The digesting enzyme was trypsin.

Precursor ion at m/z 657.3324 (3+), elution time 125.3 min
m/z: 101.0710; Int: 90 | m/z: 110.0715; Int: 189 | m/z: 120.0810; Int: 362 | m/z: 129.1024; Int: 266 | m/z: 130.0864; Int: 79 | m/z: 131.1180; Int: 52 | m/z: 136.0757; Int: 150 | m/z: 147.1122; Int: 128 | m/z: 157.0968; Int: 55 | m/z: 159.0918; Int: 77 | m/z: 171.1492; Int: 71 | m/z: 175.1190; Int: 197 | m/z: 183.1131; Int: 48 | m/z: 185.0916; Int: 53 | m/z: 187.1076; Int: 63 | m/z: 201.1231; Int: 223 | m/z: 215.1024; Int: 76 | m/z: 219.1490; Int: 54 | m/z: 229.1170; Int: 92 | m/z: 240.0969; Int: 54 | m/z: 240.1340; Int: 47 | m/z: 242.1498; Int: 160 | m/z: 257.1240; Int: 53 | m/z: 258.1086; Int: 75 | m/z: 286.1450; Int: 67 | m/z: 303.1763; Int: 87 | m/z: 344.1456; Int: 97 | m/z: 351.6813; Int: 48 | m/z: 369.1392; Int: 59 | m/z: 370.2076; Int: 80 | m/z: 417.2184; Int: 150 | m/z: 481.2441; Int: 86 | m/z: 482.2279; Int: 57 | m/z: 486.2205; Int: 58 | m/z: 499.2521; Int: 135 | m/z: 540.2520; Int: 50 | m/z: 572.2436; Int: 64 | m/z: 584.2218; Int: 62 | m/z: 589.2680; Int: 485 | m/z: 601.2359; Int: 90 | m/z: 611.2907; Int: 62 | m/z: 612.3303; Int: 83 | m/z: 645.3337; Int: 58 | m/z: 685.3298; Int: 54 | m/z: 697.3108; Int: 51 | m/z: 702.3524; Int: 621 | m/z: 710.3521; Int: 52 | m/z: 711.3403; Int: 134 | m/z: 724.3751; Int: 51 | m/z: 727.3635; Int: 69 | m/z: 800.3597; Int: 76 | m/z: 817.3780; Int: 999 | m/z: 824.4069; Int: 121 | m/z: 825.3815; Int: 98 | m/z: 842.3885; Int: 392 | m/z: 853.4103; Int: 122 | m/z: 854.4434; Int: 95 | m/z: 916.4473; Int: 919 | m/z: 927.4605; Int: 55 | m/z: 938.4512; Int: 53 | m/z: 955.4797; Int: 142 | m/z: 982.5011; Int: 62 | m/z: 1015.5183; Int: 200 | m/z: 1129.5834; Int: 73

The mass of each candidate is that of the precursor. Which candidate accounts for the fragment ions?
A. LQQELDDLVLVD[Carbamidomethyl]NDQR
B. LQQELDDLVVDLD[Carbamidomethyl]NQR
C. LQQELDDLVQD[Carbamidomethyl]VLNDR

The answer is B, LQQELDDLVVDLD[Carbamidomethyl]NQR. The counts of b and y ions that match are 11 for A, 16 for B and 10 for C.

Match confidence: 90%
What each peak is: 101.0710 = immonium Q, 175.1190 = y(1), 187.1076 = internal-VD-CO, 201.1231 = internal-LD-CO, 215.1024 = internal-VD, 229.1170 = internal-LD, 240.0969 = internal-QE-H2O, 242.1498 = b(2), 257.1240 = internal-QQ, 258.1086 = internal-QE, 303.1763 = y(2), 344.1456 = internal-LDD, 351.6813 = y(5)^2, 370.2076 = b(3), 417.2184 = y(3), 481.2441 = b(4)-H2O, 482.2279 = b(4)-NH3, 486.2205 = internal-QELD, 499.2521 = b(4), 572.2436 = y(4)-NH3, 589.2680 = y(4), 612.3303 = b(5), 685.3298 = y(5)-NH3, 702.3524 = y(5), 727.3635 = b(6), 800.3597 = y(6)-NH3, 817.3780 = y(6), 842.3885 = b(7), 916.4473 = y(7), 938.4512 = b(8)-NH3, 955.4797 = b(8), 1015.5183 = y(8)